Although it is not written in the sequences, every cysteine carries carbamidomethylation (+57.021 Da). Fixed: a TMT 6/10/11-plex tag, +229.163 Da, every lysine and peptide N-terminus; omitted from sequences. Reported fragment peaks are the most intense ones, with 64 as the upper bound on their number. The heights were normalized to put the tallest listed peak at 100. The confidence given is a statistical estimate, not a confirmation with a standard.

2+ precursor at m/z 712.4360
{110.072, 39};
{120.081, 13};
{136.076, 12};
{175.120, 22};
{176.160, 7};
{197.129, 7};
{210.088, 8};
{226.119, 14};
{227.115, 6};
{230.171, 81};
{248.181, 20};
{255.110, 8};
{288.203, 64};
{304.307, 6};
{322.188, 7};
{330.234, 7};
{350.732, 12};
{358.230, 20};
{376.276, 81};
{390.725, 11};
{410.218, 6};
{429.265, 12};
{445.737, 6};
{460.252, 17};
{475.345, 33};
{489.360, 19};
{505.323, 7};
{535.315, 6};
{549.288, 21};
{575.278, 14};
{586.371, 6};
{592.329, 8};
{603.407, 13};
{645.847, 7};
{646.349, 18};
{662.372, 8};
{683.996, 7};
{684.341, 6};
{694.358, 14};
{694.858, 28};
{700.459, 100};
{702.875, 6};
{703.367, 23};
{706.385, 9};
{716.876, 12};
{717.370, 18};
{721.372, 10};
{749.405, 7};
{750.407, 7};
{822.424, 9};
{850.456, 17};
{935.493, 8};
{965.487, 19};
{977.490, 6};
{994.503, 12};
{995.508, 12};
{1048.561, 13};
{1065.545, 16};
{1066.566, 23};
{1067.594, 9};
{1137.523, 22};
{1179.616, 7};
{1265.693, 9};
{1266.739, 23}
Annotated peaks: 376.28 [y1 +K] | 489.36 [y2 +L] | 358.23 [b1 +Q] | 429.27 [b2 +A] | 592.33 [b3 +Y] | 721.37 [b4 +E] | 822.42 [b5 +T] | 703.37 [b4-18] | 330.23 [a1] | 136.08 [imm. Y] | 230.17 [tag ion]
Ranking:
  QAYETILK | 99%
Molecular formula: C60[13C]8H112N12[15N]2O18; Calculated mass: 1422.8488 Da; Precursor mass error: +6.1 ppm; Protein match: AP-1 complex subunit beta-1 (Ap1b1, P52303); Location: 941-948; Observed mass: 1422.857 Da; Order not shown by the fragments: none

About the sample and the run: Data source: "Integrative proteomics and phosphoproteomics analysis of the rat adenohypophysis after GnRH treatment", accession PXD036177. Derived from Rattus norvegicus. The sample: material: adenohypophysis; multiplexed conditions: negative control and GnRH (gonadorelin) treated. The sample was digested using trypsin. Fragmentation by HCD; spectra measured on Q Exactive HF.